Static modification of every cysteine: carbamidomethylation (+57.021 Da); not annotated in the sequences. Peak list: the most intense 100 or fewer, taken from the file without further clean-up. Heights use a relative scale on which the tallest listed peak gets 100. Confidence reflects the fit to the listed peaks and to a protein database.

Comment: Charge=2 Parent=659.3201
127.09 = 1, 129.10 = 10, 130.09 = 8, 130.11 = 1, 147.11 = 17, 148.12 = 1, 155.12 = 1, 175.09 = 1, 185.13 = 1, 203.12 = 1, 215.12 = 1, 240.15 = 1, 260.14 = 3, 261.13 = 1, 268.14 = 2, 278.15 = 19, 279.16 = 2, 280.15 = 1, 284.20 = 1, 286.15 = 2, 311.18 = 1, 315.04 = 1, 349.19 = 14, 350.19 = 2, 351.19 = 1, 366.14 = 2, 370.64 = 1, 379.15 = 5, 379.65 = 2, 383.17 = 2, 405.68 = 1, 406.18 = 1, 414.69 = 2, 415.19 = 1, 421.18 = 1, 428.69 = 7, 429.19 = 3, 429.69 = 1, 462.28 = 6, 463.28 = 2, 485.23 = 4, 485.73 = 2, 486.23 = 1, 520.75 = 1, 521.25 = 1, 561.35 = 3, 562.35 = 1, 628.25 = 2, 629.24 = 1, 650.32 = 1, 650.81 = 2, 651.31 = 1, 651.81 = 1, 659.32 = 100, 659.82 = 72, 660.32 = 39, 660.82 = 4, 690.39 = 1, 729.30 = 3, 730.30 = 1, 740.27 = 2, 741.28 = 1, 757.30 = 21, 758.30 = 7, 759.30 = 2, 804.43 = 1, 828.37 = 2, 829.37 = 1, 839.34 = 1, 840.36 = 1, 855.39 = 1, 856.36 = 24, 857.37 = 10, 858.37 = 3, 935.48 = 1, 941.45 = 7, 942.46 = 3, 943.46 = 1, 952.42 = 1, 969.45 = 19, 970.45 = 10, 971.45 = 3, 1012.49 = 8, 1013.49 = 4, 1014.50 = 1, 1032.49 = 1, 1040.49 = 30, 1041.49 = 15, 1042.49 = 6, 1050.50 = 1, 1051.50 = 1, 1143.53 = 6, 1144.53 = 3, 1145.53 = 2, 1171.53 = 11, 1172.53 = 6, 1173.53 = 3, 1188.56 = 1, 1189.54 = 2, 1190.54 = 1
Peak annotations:
129.10 y1-H2O
130.09 y1-NH3
130.11 y1-H2O 13C
147.11 y1
148.12 y1 13C
185.13 internal LA
240.15 a2
260.14 y2-H2O
261.13 y2-NH3
268.14 b2
278.15 y2
279.16 y2 13C
284.20 internal VLA
349.19 y3
350.19 y3 13C
366.14 b3-NH3
370.64 b6-NH3++
379.15 b6++
379.65 b6++ 13C
383.17 b3
428.69 b7++
429.19 b7++ 13C
429.69 b7++ 13C2
462.28 y4
463.28 y4 13C
485.23 b8++
485.73 b8++ 13C
486.23 b8++ 13C2
520.75 b9++
521.25 b9++ 13C
561.35 y5
562.35 y5 13C
628.25 b5
650.32 p-H2O++
650.81 p-NH3++
651.31 p-NH3++ 13C
651.81 p-NH3++ 13C2
659.32 p++
659.82 p++ 13C
660.32 p++ 13C2
660.82 p++ 13C3
690.39 y6
729.30 a6
730.30 a6 13C
740.27 b6-NH3
741.28 b6-NH3 13C
757.30 b6
758.30 b6 13C
759.30 b6 13C2
804.43 y7
828.37 a7
829.37 a7 13C
839.34 b7-NH3
856.36 b7
857.37 b7 13C
858.37 b7 13C2
935.48 y8
941.45 a8
942.46 a8 13C
943.46 a8 13C2
952.42 b8-NH3
969.45 b8
970.45 b8 13C
971.45 b8 13C2
1012.49 a9
1013.49 a9 13C
1014.50 a9 13C2
1032.49 y9-H2O
1040.49 b9
1041.49 b9 13C
1042.49 b9 13C2
1050.50 y9
1051.50 y9 13C
1143.53 a10
1144.53 a10 13C
1145.53 a10 13C2
1171.53 b10
1172.53 b10 13C
1173.53 b10 13C2
Possible peptides:
#1 [Gln->pyro-Glu]-QRDMNEVLAMK (prob. 99%)
PTMs: cyclisation to pyroglutamate on the N-terminus; Calculated monoisotopic mass: 1316.6217 Da; Mass error: +3.0 ppm; Intensity explained: 97%; Source protein: Ankyrin repeat and MYND domain-containing protein 2 (ANKMY2, Q8IV38); Location: 211-221; Species: Homo sapiens; Order not shown by the fragments: Q1-R2

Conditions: The sample was taken from Homo sapiens. Digestion: trypsin. Fragmentation by HCD.